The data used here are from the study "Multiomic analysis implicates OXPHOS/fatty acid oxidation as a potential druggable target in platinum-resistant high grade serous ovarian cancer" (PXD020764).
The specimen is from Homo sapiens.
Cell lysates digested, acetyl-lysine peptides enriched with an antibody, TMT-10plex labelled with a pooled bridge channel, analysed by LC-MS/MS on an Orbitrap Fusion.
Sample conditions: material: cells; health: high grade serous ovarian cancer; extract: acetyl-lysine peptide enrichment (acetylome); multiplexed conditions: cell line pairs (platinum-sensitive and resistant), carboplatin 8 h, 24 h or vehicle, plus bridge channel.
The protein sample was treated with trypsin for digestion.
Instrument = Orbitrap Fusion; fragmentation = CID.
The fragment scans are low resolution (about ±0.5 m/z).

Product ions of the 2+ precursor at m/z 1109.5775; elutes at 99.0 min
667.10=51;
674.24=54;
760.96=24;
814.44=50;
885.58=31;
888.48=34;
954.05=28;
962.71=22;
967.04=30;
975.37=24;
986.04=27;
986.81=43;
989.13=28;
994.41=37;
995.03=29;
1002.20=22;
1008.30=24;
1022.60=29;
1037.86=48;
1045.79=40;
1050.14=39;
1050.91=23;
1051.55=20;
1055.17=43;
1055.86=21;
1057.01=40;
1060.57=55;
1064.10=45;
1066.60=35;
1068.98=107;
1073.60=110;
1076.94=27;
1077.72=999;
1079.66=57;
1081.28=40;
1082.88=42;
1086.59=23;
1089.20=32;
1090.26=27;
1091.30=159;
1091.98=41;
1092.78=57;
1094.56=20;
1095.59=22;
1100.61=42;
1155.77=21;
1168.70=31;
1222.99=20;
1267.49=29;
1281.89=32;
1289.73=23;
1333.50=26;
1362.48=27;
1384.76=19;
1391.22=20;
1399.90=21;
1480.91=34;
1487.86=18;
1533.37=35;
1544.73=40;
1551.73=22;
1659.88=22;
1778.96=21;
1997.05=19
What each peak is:
| m/z | ion |
|---|---|
| 814.44 | y4 |
| 1168.70 | y7 |
| 1544.73 | y10 |
| 674.24 | b4 |
| 1050.14 | b7 |
| 1333.50 | b9 |
| 1551.73 | b11 |
Candidate: (tmt)-SEIDM(ox)NDIK(ac)AFYQK(tmt)
Match probability: 0.90
Modified residues: a TMT 6/10/11-plex tag on the N-terminus, oxidation on M5, acetylation on K9 and a TMT 6/10/11-plex tag on K14 | Intensity explained: 8% | Backbone bonds with an ion: 5 of 13 | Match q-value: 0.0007 | Taxon: Homo sapiens | Observed mass: 2217.140 Da | Order not fixed by the main ion series: S1-D4, M5-D7, I8-K9, Y12-K14